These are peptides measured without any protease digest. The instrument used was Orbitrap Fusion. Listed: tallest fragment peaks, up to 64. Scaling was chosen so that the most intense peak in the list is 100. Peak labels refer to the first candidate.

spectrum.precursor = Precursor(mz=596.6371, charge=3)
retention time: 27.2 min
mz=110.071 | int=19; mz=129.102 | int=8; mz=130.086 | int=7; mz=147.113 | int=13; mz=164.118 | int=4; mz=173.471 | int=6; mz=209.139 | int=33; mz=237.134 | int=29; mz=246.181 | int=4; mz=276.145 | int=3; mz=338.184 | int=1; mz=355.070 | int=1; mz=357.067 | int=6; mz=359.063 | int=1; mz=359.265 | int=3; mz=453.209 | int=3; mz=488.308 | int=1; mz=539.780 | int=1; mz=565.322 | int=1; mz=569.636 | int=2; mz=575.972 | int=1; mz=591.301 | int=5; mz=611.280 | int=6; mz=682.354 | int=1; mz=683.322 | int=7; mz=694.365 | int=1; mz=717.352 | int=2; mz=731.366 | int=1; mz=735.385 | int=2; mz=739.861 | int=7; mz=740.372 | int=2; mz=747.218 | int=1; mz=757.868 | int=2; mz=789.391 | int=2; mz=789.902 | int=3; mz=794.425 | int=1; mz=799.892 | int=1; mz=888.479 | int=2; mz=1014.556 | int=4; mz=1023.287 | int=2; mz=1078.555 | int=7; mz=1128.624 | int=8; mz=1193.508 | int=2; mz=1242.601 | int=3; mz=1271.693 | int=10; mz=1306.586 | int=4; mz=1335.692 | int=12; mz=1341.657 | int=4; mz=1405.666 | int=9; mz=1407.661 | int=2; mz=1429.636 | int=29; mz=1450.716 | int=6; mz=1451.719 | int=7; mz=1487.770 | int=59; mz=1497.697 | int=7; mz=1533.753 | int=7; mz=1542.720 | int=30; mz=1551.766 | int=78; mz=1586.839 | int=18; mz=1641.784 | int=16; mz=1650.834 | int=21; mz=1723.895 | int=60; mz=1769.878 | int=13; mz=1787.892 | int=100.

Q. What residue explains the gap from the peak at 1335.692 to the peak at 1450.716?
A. Difference 115.024, in line with aspartate (D) (residue mass 115.027).

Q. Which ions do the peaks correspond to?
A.
- imm H, 110.071
- y(1)-H2O, 129.102
- y(1)-NH3, 130.086
- y(1), 147.113
- a(2), 209.139
- b(2), 237.134
- y(2), 246.181
- b(3), 338.184
- y(3), 359.265
- b(4), 453.209
- y(4), 488.308
- y(9)(2+), 539.780
- b(6), 611.280
- y(13)-NH3(2+), 717.352
- y(9)-CH4SO, 1014.556
- y(9), 1078.555
- y(12)-CH4SO, 1271.693
- y(12), 1335.692
- b(13), 1429.636
- y(13), 1450.716
- y(13)+i, 1451.719
- y(14)-CH4SO, 1487.770
- y(14)-H2O, 1533.753
- b(14), 1542.720
- y(14), 1551.766
- y(15)-CH4SO, 1586.839
- b(15), 1641.784
- y(15), 1650.834
- parent, 1787.892

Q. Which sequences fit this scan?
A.
  HVTDTGVGM[+15.9949]TREELVK (99%)